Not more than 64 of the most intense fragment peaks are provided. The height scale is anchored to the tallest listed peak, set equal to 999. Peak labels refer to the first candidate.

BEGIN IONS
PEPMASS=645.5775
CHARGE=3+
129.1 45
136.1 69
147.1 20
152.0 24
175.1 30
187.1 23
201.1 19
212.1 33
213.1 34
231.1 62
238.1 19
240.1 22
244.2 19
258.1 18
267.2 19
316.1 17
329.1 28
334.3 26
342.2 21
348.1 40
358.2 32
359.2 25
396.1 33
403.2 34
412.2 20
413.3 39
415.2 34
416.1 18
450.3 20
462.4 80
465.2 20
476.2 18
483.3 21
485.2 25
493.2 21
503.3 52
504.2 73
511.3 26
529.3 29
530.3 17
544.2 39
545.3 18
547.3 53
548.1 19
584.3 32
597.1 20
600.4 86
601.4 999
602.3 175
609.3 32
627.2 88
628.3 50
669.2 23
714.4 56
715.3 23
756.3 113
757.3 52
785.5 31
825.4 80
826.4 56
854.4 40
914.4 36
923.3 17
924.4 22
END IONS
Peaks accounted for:
  175.1 y1
  244.2 y2-H3PO4
  329.1 b3
  342.2 y2
  358.2 y3-H3PO4
  415.2 y4-H3PO4
  485.2 b5-H2O
  503.3 b5
  511.3 y8^2+
  544.2 y5-H3PO4
  545.3 y5-H3PO4 isotope
  600.4 b6
  714.4 b7
  715.3 b7 isotope
  785.5 b8
  914.4 b9
  923.3 y8-H3PO4
  924.4 y7
Best hit: KAESSPNAEPS(ph)DEGNS(ph)R, near certain
Modified residues: phosphorylation on S11 and phosphorylation on S16 | Chemical formula: C69H113N23O38P2 | Monoisotopic mass: 1933.7092 Da | Precursor error: +0.8 ppm | Share of listed intensity explained: 18% | Source protein: SPARC-like protein 1 (Sparcl1, P70663) | Protein positions: 396-412 | Precursor neutral mass: 1933.711 Da

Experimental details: This one is from Mus musculus. Measured on Orbitrap Fusion Lumos. Fragments were measured at unit resolution, so match them within 0.5 m/z.